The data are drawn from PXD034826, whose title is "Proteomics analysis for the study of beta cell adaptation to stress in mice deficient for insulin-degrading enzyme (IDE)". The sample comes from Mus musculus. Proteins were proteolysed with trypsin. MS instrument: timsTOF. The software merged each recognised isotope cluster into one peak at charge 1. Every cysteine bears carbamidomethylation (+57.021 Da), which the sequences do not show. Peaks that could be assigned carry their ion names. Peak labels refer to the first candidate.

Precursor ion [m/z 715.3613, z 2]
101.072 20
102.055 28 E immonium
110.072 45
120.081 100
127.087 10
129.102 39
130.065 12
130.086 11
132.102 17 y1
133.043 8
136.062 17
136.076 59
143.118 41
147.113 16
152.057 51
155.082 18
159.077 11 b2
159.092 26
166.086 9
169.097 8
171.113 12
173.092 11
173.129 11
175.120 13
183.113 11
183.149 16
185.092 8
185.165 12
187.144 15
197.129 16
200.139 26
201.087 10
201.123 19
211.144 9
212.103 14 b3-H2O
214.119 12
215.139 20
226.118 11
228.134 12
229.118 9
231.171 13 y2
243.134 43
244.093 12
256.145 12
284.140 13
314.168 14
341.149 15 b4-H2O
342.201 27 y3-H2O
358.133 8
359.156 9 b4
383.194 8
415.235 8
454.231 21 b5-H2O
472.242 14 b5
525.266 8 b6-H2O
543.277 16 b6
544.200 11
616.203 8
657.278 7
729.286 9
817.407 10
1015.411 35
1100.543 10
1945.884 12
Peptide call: ASAELALGENNEVL (probable, 90%)
Modified residues: none | Elemental formula: C60H100N16O24 | Error: -1.1 ppm | Protein: Aspartate aminotransferase, mitochondrial (Got2, P05202) | Residues: 108-121 | Species: Mus musculus | Cleavage: one end was not made by the enzyme | Residues the ladder does not order: A1-S2, A3-E4, L7-E12